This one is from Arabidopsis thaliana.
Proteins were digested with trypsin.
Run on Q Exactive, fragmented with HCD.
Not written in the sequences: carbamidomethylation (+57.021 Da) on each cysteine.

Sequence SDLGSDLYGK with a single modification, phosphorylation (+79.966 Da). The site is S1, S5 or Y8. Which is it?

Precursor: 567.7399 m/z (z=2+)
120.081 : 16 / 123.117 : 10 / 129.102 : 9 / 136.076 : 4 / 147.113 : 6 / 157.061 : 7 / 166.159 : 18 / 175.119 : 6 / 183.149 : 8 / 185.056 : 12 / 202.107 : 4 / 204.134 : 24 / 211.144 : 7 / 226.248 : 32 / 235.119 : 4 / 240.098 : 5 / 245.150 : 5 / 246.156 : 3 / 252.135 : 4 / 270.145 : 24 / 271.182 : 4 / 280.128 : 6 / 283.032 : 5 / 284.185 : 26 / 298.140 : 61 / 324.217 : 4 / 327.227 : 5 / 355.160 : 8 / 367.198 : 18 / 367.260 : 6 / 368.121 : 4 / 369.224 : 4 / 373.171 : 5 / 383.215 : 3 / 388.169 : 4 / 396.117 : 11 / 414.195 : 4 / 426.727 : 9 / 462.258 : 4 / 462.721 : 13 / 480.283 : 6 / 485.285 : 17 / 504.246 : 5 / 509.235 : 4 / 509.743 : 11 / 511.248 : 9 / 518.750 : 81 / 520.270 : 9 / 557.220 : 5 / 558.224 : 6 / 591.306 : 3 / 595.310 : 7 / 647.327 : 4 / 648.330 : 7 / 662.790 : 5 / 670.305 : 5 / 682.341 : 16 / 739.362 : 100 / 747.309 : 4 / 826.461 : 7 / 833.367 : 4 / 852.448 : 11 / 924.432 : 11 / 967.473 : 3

It is S1, and not S5, that fits y6 at 682.341, y7 at 739.362 and y8 at 852.448. Putting the modification on S1 matches y3 at 367.198, y6 at 682.341 and y7 at 739.362; putting it on Y8 does not. The site turns out to be S1: S(+79.97)DLGSDLYGK.

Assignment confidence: 99%
Annotation: {"y1": 147.113, "y2": 204.134, "y3": 367.198, "y4": 480.283, "y5": 595.310, "y6": 682.341, "y7": 739.362, "y8": 852.448, "y8^2": 426.727, "y9": 967.473, "b2": 283.032, "b3": 396.117, "y1-H2O": 129.102, "b2-H3PO4": 185.056, "b3-H3PO4": 298.140, "b4-H3PO4": 355.160, "b6-H3PO4": 557.220, "b7-H3PO4": 670.305, "b8-H3PO4": 833.367, "a3": 368.121, "prec-H3PO4^2": 518.750, "int(DLGS)": 373.171, "imm Y": 136.076}